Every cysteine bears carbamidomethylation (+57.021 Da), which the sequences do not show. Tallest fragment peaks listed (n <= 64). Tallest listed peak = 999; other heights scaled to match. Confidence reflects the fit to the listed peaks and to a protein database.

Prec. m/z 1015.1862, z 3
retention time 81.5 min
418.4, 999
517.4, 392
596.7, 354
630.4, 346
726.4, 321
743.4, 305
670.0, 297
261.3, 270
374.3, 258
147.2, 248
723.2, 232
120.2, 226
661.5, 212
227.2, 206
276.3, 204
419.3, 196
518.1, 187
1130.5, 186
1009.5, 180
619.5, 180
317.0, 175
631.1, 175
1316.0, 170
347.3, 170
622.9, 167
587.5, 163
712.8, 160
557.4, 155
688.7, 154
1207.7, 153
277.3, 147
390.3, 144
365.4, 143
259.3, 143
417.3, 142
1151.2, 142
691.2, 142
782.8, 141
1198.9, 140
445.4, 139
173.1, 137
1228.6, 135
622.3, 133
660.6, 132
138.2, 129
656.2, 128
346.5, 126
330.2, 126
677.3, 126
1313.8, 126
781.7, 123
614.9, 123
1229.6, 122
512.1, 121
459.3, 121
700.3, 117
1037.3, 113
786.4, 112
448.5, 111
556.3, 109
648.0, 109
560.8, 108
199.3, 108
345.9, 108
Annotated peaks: y(1) (147.2) | y(4) (418.4) | y(5) (517.4) | y(6) (630.4) | y(7) (743.4) | y(10) (1130.5) | b(2) (276.3) | b(3) (347.3) | b(5) (557.4) | b(11)^2 (596.7) | b(12)^2 (670.0) | b(13)^2 (726.4) | b(20)^2 (1151.2) | b(21)^2 (1207.7) | b(23)^2 (1313.8) | b(3)-NH3 (330.2) | b(6)-NH3 (677.3) | y(5)^2 or b(2)-NH3 (259.3) | precursor-H2O^3 (1009.5) | F immonium (120.2) | y(4) isotope (419.3)
Potential peptides:
  QFAPIHAEAPEFIEM[Oxidation]SVEQ[Deamidated]EILVTGIK - 0.50
  QFAPIHAEAPEFIEM[Oxidation]SVEQEILVTGIK as its M+1 isotope - 0.40
Either deamidation, or the instrument picked a heavier isotope.
Protein: ATP synthase F(1) complex catalytic subunit beta, mitochondrial (Atp5f1b, P56480) | Species: Mus musculus

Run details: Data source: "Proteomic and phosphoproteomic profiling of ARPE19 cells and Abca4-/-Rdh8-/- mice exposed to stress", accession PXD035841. Species in the dataset: Homo sapiens and Mus musculus. Sample details: genotype: Abca4-/-Rdh8-/- double knockout; material: retina. Protein cleavage by trypsin. Measured on Orbitrap Fusion Lumos (HCD). Fragment tolerance: 0.5 m/z.